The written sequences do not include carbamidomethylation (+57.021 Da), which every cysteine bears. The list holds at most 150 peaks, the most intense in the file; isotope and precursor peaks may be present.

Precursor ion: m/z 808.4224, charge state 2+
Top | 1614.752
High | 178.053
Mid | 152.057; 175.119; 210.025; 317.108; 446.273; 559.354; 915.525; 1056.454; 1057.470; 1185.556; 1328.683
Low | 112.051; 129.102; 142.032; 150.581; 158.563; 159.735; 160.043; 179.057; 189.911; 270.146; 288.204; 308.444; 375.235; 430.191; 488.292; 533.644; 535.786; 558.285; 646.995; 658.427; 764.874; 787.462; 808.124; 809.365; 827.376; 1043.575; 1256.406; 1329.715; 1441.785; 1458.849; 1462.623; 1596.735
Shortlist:
#1 SSIGNNQQEVLASLR, probability 99%
Modifications: none | Molecular formula: C66H114N22O25 | Calculated monoisotopic mass: 1614.8325 Da | Precursor mass error: -1.4 ppm | Intensity explained: 28% | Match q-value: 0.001 | Protein: 3-oxoacyl-[acyl-carrier-protein] synthase 1 (fabB, P0A953) | Precursor neutral mass: 1614.830 Da | Specificity: one end was not made by the enzyme
Assignments: 1057.470 [b10] | 446.273 [y4] | 915.525 [y8] | 559.354 [y5] | 175.119 [y1] | 1328.683 [y12] | 787.462 [y7] | 1441.785 [y13] | 375.235 [y3] | 1043.575 [y9] | 288.204 [y2] | 270.146 [b3-H2O] | 658.427 [y6]

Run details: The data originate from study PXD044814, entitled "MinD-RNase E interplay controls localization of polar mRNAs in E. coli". Sample origin: Escherichia coli. Conditions of this sample: strain: chi1488 (minicell-producing); material: minicells (cell poles); extract: anti-GFP pull-down of MS2-GFP-bound RNA, on-bead tryptic digest. Digestion: trypsin. These spectra were measured on Q Exactive Plus. Fragment peaks have been charge-reduced to 1+ wherever their charge could be determined.